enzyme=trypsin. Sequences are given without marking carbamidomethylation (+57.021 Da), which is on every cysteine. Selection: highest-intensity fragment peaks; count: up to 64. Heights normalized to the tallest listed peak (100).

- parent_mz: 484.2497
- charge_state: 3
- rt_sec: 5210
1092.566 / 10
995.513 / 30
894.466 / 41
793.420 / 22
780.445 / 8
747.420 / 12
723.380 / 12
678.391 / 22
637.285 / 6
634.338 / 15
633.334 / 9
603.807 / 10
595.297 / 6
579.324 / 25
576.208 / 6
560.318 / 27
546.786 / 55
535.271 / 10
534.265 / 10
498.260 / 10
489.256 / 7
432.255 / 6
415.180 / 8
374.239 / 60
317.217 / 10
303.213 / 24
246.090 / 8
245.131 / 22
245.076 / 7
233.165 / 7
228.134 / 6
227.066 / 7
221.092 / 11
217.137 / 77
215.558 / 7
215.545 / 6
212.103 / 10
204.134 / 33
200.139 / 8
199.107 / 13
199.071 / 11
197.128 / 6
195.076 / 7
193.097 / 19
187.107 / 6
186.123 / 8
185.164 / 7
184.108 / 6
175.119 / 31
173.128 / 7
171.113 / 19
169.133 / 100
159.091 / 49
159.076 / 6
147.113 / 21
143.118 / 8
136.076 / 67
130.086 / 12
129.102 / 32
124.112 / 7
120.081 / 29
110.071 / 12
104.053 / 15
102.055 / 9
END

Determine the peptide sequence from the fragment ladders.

With m/z 484.2497 and charge 3+, the precursor has a neutral mass of 1449.727 Da.

y series (read from the C-terminus; start 19.018, water plus a proton):
y1 175.119: +156.101 = R
y2 303.213: +128.094 = K
y3 432.255: +129.042 = E
y4 579.324: +147.069 = F
y5 678.391: +99.067 = V
y6 793.420: +115.029 = D
y7 894.466: +101.046 = T
y8 995.513: +101.047 = T
y9 1092.566: +97.053 = P
From the last y ion up to MH+: 358.17 = an unread stretch

Putting the steps together: (358.17 Da)PTTDVFEKR. This is not a full sequence.

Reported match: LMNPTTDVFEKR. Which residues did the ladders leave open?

LMN accounts for the 358.17 gap (calc. 358.167).
Whole peptide: calculated 1449.729 Da, measured 1449.727.

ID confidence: highly likely, 85%
Not ruled out: IMNPTTDVFEKR - less likely, 10%
Peak annotations (top candidate):
  175.119 y(1) +R
  303.213 y(2) +K
  432.255 y(3) +E
  579.324 y(4) +F
  678.391 y(5) +V
  793.420 y(6) +D
  894.466 y(7) +T
  995.513 y(8) +T
  498.260 y(8)²⁺
  1092.566 y(9) +P
  546.786 y(9)²⁺
  603.807 y(10)²⁺ +N
  245.131 b(2) +LM
  489.256 y(8)-H2O²⁺
  595.297 y(10)-NH3²⁺
  217.137 a(2)
  415.180 internal-PTTD
  102.055 immonium E
  104.053 immonium M
  120.081 immonium F